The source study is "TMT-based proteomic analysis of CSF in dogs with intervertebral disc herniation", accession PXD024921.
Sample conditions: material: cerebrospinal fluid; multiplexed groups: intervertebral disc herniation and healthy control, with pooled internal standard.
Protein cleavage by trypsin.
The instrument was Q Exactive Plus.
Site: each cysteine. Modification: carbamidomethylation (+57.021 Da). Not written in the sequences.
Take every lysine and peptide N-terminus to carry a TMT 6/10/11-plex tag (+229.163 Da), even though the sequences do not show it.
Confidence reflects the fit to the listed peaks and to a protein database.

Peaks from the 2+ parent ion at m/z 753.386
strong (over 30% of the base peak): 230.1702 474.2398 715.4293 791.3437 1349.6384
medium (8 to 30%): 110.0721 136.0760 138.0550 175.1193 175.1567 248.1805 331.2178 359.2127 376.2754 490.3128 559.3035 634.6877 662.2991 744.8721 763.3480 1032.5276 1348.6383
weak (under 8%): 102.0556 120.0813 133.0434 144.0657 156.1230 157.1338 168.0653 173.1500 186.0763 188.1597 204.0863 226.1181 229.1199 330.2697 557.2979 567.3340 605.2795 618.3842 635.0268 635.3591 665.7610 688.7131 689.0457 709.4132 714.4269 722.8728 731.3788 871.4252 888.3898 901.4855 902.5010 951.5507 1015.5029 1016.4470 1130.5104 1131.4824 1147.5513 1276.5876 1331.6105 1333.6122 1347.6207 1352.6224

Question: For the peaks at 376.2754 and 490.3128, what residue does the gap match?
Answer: They sit 114.0374 apart, and that matches asparagine (N) (residue mass 114.0429).

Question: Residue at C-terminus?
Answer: Lysine (K)

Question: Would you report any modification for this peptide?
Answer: Negative.

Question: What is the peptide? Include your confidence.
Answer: EDMGEPQNK (confidence 99%)

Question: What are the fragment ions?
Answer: imm(E) at 102.0556 | PQ internal at 226.1181 | tag ion at 230.1702 | a1+ at 331.2178 | b1+ at 359.2127 | y1+ at 376.2754 | b2+ at 474.2398 | y2+ at 490.3128 | b3+ at 605.2795 | y3+ at 618.3842 | b4+ at 662.2991 | y4+ at 715.4293 | p-NH3++ at 744.8721 | a5+ at 763.3480 | b5+ at 791.3437 | b6+ at 888.3898 | y6+ at 901.4855 | y7-NH3+ at 1015.5029 | b7+ at 1016.4470 | y7+ at 1032.5276 | b8+ at 1130.5104 | y8+ at 1147.5513

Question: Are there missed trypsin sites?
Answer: None.

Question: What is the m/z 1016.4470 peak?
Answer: The ion at m/z 1016.4470 is b7+, corresponding to the first 7 residues (EDMGEPQ), charge 1+.